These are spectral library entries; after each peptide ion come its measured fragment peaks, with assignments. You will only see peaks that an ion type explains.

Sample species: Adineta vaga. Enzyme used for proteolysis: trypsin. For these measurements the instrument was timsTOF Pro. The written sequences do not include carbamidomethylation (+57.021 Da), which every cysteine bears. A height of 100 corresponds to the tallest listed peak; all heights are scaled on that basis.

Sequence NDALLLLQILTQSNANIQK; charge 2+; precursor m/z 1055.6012
1) peak 258.145 I=9 [y(2)-NH3]
2) peak 301.115 I=33 [b(3)]
3) peak 388.259 I=8 [y(3)]
4) peak 414.198 I=39 [b(4)]
5) peak 499.286 I=14 [a(5)]
6) peak 510.257 I=13 [b(5)-NH3]
7) peak 527.282 I=88 [b(5)]
8) peak 623.338 I=32 [b(6)-NH3]
9) peak 640.366 I=100 [b(6)]
10) peak 687.381 I=36 [y(6)]
11) peak 725.452 I=7 [a(7)]
12) peak 736.425 I=9 [b(7)-NH3]
13) peak 753.451 I=70 [b(7)]
14) peak 774.413 I=24 [y(7)]
15) peak 881.512 I=39 [b(8)]
16) peak 885.447 I=10 [y(8)-NH3]
17) peak 902.466 I=47 [y(8)]
18) peak 994.591 I=46 [b(9)]
19) peak 1003.513 I=72 [y(9)]
20) peak 1107.670 I=10 [b(10)]
21) peak 1116.597 I=46 [y(10)]
22) peak 1229.690 I=35 [y(11)]
23) peak 1340.720 I=9 [y(12)-NH3]
24) peak 1357.742 I=17 [y(12)]
Reliability: confident, 99%

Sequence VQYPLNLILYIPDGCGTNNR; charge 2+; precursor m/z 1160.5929
1) peak 438.270 I=7 [internal-PLNL]
2) peak 504.252 I=3 [y(4)]
3) peak 551.357 I=4 [internal-PLNLI]
4) peak 561.277 I=3 [y(5)]
5) peak 601.333 I=6 [b(5)]
6) peak 664.438 I=3 [internal-PLNLIL]
7) peak 715.375 I=6 [b(6)]
8) peak 778.329 I=9 [y(7)]
9) peak 811.432 I=8 [b(7)-NH3]
10) peak 828.461 I=32 [b(7)]
11) peak 893.355 I=3 [y(8)]
12) peak 924.520 I=5 [b(8)-NH3]
13) peak 941.548 I=27 [b(8)]
14) peak 965.499 I=14 [y(17)^2+]
15) peak 990.407 I=100 [y(9)]
16) peak 1037.611 I=5 [b(9)-NH3]
17) peak 1047.025 I=11 [y(18)^2+]
18) peak 1054.636 I=10 [b(9)]
19) peak 1103.487 I=20 [y(10)]
20) peak 1152.079 I=9 [precursor-NH3^2+]
21) peak 1200.679 I=3 [b(10)-NH3]
22) peak 1217.691 I=8 [b(10)]
23) peak 1266.548 I=9 [y(11)]
24) peak 1267.559 I=11 [y(11) isotope]
25) peak 1313.752 I=4 [b(11)-NH3]
26) peak 1330.773 I=9 [b(11)]
27) peak 1331.785 I=11 [b(11) isotope]
28) peak 1379.639 I=7 [y(12)]
Reliability: confident, 99%

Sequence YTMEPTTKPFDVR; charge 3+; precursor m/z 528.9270
1) peak 237.122 I=7 [a(2)]
2) peak 265.119 I=10 [b(2)]
3) peak 274.188 I=37 [y(2)]
4) peak 482.270 I=4 [y(8)^2+]
5) peak 521.790 I=6 [y(9)-H2O^2+]
6) peak 525.305 I=5 [internal-PTTKP]
7) peak 530.794 I=64 [y(9)^2+]
8) peak 586.308 I=24 [y(10)-H2O^2+]
9) peak 595.318 I=11 [y(10)^2+]
10) peak 633.337 I=100 [y(5)]
11) peak 660.833 I=27 [y(11)^2+]
12) peak 661.338 I=32 [y(11)^2+ isotope]
13) peak 711.361 I=13 [y(12)^2+]
14) peak 711.859 I=21 [y(12)^2+ isotope]
15) peak 761.428 I=15 [y(6)]
16) peak 862.476 I=10 [y(7)]
17) peak 963.533 I=7 [y(8)]
18) peak 1060.577 I=37 [y(9)]
Reliability: confident, 99%

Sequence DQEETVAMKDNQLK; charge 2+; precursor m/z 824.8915
1) peak 226.080 I=18 [b(2)-H2O]
2) peak 373.137 I=45 [b(3)]
3) peak 502.178 I=56 [b(4)]
4) peak 502.302 I=23 [y(4)]
5) peak 585.211 I=33 [b(5)-H2O]
6) peak 599.311 I=17 [y(5)-H2O]
7) peak 603.228 I=56 [b(5)]
8) peak 617.322 I=27 [y(5)]
9) peak 684.283 I=52 [b(6)-H2O]
10) peak 686.294 I=24 [b(12)-H2O^2+]
11) peak 745.422 I=24 [y(6)]
12) peak 773.334 I=37 [b(7)]
13) peak 815.896 I=26 [precursor-H2O^2+]
14) peak 876.457 I=37 [y(7)]
15) peak 947.500 I=100 [y(8)]
16) peak 1046.558 I=39 [y(9)]
17) peak 1147.487 I=20 [b(10)]
18) peak 1147.619 I=37 [y(10)]
Reliability: confident, 99%